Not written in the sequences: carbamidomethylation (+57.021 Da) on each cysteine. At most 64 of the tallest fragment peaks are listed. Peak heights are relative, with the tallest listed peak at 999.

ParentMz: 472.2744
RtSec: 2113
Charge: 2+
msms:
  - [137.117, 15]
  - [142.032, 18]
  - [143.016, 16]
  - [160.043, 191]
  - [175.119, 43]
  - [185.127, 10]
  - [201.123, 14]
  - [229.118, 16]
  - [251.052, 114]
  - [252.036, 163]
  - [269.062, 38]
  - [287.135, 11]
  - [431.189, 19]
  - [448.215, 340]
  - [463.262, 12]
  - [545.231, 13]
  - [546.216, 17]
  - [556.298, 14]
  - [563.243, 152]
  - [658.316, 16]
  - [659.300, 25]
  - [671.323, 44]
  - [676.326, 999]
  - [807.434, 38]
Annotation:
185.127 → y1
463.262 → p-H2O++
556.298 → y4
671.323 → y5
807.434 → y6
Possible sequences:
1) K[Label:13C(6)15N(2)]K[Label:13C(6)15N(2)]DELER[Label:13C(6)15N(4)] - 90%
Formula: C20[13C]18H68N4[15N]8O14 | Theoretical neutral mass: 942.5345 Da | Matched intensity: 5% | Backbone bonds with an ion: 4 of 6 | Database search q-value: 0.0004 | Protein match: Small ribosomal subunit protein uS7 (RPS5, P46782) | Protein positions: 192-198 | Taxon: Homo sapiens | Neutral mass: 942.534 Da | Order not shown by the fragments: E4-E6

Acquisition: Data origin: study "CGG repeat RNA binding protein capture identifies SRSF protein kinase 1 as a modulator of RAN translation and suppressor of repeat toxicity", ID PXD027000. The analysed material came from Homo sapiens. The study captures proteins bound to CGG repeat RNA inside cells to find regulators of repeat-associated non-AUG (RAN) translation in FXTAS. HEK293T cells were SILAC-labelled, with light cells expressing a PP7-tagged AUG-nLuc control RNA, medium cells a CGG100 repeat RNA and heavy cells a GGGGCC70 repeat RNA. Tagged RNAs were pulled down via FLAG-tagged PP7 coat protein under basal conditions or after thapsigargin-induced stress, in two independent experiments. The proteins were cleaved with trypsin. The spectra come from Orbitrap Fusion, and fragmentation was by HCD.